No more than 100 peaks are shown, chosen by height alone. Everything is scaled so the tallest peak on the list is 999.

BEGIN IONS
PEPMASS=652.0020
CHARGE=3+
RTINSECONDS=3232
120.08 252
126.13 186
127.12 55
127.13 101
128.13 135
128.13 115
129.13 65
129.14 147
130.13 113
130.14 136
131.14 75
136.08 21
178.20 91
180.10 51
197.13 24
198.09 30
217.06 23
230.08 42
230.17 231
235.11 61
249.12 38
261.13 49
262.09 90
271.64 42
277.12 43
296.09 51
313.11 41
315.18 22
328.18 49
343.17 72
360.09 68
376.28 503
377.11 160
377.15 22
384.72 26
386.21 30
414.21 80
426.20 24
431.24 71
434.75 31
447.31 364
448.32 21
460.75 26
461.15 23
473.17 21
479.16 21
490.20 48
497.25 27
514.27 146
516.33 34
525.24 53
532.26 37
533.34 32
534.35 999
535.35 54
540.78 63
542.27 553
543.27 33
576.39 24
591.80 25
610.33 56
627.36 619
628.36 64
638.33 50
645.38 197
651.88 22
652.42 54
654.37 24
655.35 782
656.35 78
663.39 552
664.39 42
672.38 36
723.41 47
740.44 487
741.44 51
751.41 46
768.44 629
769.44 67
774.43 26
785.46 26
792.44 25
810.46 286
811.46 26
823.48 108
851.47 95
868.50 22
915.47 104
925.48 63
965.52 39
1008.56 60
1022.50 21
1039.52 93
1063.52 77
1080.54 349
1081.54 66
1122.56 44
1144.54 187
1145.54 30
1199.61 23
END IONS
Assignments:
  376.28 y1
  447.31 y2
  534.35 y3
  663.39 y4
  810.46 y5
  925.48 y6
  1039.52 y7
  343.17 b3
  414.21 b4
  542.27 b5
  271.64 b5^2
  655.35 b6
  328.18 b6^2
  768.44 b7
  384.72 b7^2
  915.47 b8
  1144.54 b10
  516.33 y3-18
  645.38 y4-18
  792.44 y5-18
  1022.50 y7-17
  1122.56 y8-64
  525.24 b5-17
  638.33 b6-17
  751.41 b7-17
  851.47 b8-64
  965.52 b9-64
  1080.54 b10-64
  315.18 a3
  386.21 a4
  514.27 a5
  627.36 a6
  740.44 a7
  230.08 internal ND
  249.12 internal FE-28
  261.13 internal LM(ox)
  262.09 internal M(ox)N
  277.12 internal FE
  377.11 internal M(ox)ND
  377.15 internal NDF
  490.20 internal LM(ox)ND
  120.08 imm(F)
  230.17 intact tag
  126.13 reporter ion
  127.12 reporter ion
  127.13 reporter ion
  128.13 reporter ion
  128.13 reporter ion
  129.13 reporter ion
  129.14 reporter ion
  130.13 reporter ion
  130.14 reporter ion
  131.14 reporter ion
  448.32 y2 isotope
  535.35 y3 isotope
  543.27 b5 isotope
  628.36 a6 isotope
  656.35 b6 isotope
  664.39 y4 isotope
  741.44 a7 isotope
  769.44 b7 isotope
  811.46 y5 isotope
  1081.54 b10-64 isotope
  1145.54 b10 isotope
Peptide call: RGEAQLLM(ox)NDFESAK(tmt) 0.99
Theoretical neutral mass: 1952.9829 Da | Mass error: +0.7 ppm | Bond coverage: 12 of 14 | Source protein: Peptidyl-prolyl cis-trans isomerase FKBP5 (Fkbp5, Q64378) | Position in protein: 357-371 | Organism: Mus musculus | Stretches of unproven order: R1-E3

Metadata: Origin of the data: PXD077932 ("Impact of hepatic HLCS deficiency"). Species sampled: Mus musculus. Sample conditions: run type: fraction series; material: liver; genotype: Hlcs floxed; time: 24 h fasted; tmt mix: eGFP-injected control and iCre-injected Hlcs liver knockout; fraction: 12. Cleaved with trypsin. Instrument: Orbitrap Fusion Lumos; fragmentation: HCD.